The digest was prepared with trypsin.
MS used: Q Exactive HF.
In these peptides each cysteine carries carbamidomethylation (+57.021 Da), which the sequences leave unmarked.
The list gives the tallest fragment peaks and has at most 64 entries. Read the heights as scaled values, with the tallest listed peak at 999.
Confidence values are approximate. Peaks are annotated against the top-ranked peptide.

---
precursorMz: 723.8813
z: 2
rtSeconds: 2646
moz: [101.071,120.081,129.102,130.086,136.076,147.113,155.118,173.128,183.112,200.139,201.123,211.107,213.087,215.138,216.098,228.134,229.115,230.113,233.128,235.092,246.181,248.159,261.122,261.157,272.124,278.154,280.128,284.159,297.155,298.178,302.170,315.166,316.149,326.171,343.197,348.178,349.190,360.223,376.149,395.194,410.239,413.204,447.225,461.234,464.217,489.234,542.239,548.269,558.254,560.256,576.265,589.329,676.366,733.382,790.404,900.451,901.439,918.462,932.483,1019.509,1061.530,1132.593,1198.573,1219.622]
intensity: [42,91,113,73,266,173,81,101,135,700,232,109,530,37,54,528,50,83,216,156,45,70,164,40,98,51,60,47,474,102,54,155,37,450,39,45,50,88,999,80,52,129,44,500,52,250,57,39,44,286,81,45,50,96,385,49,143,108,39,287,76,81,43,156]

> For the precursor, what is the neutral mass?
1445.748 Da, found by subtracting 1.00728 from the m/z and multiplying the difference by 2.

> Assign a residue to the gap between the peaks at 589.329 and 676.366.
The spacing comes out at 87.037. That corresponds to serine (S), residue mass 87.032.

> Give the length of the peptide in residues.
It contains 14 residues.

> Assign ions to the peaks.
147.113: y1, 246.181: y2, 360.223: y3, 589.329: y5, 676.366: y6, 733.382: y7, 790.404: y8, 918.462: y9, 1019.509: y10, 1132.593: y11, 1219.622: y12, 228.134: b2, 315.166: b3, 129.102: y1-H2O, 130.086: y1-NH3, 343.197: y3-NH3, 900.451: y9-H2O, 901.439: y9-NH3, 211.107: b2-NH3, 297.155: b3-H2O, 410.239: b4-H2O, 200.139: a2, 284.159: internal-SLT-H2O, 302.170: internal-SLT, 101.071: imm(Q)

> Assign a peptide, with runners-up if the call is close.
NLSLTQGGSQTNVK
Conf.: high

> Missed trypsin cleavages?
Missed cleavages: none.

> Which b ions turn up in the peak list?
b2 and b3.

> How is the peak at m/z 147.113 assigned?
The peak at m/z 147.113 belongs to y1, i.e. the last residue (K), charge 1+.